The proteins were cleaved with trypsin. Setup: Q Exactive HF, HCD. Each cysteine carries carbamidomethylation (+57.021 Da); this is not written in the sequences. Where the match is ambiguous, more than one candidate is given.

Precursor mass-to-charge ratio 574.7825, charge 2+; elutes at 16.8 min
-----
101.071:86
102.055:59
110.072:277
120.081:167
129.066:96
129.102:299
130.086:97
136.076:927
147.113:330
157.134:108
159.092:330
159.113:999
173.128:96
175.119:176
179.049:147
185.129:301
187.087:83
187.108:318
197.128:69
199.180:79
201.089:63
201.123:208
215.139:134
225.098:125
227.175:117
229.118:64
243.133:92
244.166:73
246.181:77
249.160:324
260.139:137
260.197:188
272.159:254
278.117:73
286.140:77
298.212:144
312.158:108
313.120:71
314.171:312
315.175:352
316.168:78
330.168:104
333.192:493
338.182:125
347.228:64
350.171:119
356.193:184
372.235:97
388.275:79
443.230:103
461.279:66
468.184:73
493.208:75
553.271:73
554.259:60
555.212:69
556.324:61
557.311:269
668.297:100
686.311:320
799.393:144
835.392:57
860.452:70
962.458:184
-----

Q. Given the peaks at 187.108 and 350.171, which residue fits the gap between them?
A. gap=163.063; residue=tyrosine (Y); residue mass=163.063

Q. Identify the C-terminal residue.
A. L/I (leucine or isoleucine).

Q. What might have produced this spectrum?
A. SVYIDQSHSL
Confidence in the match: secure

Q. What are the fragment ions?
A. immonium Q at 101.071 | immonium H at 110.072 | immonium Y at 136.076 | a2 at 159.113 | b2 at 187.108 | y2-H2O at 201.123 | y3-H2O at 338.182 | b3 at 350.171 | y3 at 356.193 | y4 at 443.230 | int. DQSH at 468.184 | y5-H2O at 553.271 | y5-NH3 at 554.259 | y6-H2O at 668.297 | y6 at 686.311 | y7 at 799.393 | y8 at 962.458

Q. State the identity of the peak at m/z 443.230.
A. At m/z 443.230 the ion is y4, which denotes the last 4 residues (SHSL), charge 1+.